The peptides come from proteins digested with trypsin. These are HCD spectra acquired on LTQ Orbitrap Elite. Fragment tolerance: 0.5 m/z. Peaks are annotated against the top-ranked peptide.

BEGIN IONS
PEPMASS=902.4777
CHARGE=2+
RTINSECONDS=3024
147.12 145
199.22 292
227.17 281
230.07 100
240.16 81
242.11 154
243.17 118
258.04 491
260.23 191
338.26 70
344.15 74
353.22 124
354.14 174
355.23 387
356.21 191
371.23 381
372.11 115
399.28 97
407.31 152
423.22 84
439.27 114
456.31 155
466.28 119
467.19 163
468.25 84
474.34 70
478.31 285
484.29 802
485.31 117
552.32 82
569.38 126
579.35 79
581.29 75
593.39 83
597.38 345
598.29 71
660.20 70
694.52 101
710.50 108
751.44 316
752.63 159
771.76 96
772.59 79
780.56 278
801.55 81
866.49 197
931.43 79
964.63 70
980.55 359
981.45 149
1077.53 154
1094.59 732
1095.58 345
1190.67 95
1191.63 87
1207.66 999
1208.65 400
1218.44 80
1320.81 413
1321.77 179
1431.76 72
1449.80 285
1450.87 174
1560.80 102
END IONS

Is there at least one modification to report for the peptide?
Nope.

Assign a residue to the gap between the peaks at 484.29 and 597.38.
Delta = 113.09; match: leucine or isoleucine (L/I) (residue mass 113.08).

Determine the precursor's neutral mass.
Evaluating 2 × (m/z − 1.00728) gives 1802.941 Da.

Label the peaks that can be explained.
147.12 y1, 260.23 y2, 407.31 y3, 478.31 y4, 593.39 y5, 694.52 y6, 751.44 y7, 866.49 y8, 980.55 y9, 1094.59 y10, 1207.66 y11, 1320.81 y12, 1449.80 y13, 227.17 b2, 355.23 b3, 484.29 b4, 597.38 b5, 710.50 b6, 1077.53 y10-NH3, 1190.67 y11-NH3, 1431.76 y13-H2O, 1560.80 y14-NH3, 780.56 y14-H2O^2+, 338.26 b3-NH3, 466.28 b4-H2O, 467.19 b4-NH3, 579.35 b5-H2O, 199.22 a2, 456.31 a4, 569.38 a5, 485.31 b4 M+1, 598.29 b5 M+1, 752.63 y7 M+1, 981.45 y9 M+1, 1095.58 y10 M+1, 1191.63 y11-NH3 M+1, 1208.65 y11 M+1, 1321.77 y12 M+1, 1450.87 y13 M+1

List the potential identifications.
LLQEILNNDGTDAFLK
Estimated confidence: confident

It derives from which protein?
Shikimate kinase (aroK, B8I5U0, Ruminiclostridium cellulolyticum), residues 43 to 58.

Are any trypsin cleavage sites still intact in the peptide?
None present.

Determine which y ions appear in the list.
y1, y2, y3, y4, y5, y6, y7, y8, y9, y10, y11, y12 and y13.

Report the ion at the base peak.
m/z 1207.66 is assigned as y11, that is, the last 11 residues (LNNDGTDAFLK), charge 1+.